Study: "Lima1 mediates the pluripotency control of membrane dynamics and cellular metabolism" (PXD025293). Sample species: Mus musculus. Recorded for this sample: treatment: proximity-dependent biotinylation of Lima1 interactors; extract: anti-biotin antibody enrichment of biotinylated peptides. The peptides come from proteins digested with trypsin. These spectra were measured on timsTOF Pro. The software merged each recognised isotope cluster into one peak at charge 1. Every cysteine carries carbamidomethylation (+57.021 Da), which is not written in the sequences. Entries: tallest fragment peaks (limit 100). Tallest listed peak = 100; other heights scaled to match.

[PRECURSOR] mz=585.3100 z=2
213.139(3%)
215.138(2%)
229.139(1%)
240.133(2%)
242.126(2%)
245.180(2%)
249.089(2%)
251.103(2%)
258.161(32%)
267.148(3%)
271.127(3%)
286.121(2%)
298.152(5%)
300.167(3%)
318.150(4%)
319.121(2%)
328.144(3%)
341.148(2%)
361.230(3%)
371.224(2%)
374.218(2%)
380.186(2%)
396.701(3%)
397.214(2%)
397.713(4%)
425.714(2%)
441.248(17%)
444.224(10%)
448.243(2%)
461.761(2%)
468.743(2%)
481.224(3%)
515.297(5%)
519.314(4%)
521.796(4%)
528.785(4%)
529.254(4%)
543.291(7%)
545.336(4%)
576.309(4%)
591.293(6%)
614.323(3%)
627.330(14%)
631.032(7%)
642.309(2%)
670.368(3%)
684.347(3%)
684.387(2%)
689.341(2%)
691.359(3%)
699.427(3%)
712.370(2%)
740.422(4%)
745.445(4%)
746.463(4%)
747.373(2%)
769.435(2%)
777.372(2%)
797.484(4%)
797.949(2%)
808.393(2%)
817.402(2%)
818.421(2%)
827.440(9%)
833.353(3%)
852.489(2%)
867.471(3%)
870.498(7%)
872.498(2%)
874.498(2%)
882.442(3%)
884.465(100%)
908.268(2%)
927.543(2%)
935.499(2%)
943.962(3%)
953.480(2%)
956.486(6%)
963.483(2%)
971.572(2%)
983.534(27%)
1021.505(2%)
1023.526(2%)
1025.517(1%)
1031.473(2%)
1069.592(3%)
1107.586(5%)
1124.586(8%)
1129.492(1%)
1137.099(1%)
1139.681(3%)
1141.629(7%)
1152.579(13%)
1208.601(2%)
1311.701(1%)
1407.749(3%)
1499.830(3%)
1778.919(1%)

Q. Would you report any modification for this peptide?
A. No, there is none to report.

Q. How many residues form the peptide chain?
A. Residues: 9.

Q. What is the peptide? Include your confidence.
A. WVGSLWFFK
Match probability: 0.99
Other candidates: none

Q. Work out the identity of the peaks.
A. 258.161 is a2; 441.248 is y3; 444.224 is int GSLW; 481.224 is int WFF; 515.297 is a5; 543.291 is b5; 576.309 is precursor-H2O++; 627.330 is y4; 740.422 is y5; 827.440 is y6; 884.465 is y7; 983.534 is y8

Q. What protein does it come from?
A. Methylosome protein WDR77 (Wdr77, Q99J09), residues 54 to 62.

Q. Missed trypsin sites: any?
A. Zero.

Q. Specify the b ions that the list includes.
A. b5.